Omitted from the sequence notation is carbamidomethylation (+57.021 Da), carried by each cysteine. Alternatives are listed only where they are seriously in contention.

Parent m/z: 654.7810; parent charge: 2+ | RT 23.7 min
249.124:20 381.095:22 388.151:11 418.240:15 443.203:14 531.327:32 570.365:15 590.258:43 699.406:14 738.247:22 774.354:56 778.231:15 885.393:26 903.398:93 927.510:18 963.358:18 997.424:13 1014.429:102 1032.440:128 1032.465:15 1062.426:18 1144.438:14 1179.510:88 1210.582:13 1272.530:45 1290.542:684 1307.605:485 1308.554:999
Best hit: EFEEY[+79.9663]IRDK
Probability correct: 99%
Formula: C55H82N13O22P
Backbone bonds with an ion: 6 of 8
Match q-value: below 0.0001
Peak identities:
  249.124 a2
  388.151 b3-H2O
  418.240 y3
  531.327 y4
  590.258 y8(2+)
  774.354 y5
  778.231 b5
  885.393 y6-H2O
  903.398 y6
  1014.429 y7-H2O
  1032.440 y7
  1144.438 b8-H2O
  1179.510 y8
  1308.554 prec

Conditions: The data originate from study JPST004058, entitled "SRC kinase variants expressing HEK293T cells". This sample is of Homo sapiens origin. The sample: strain: HEK293T; material: cell lysate; extract: TiO2 phosphopeptide enrichment. Protease for the digest: trypsin.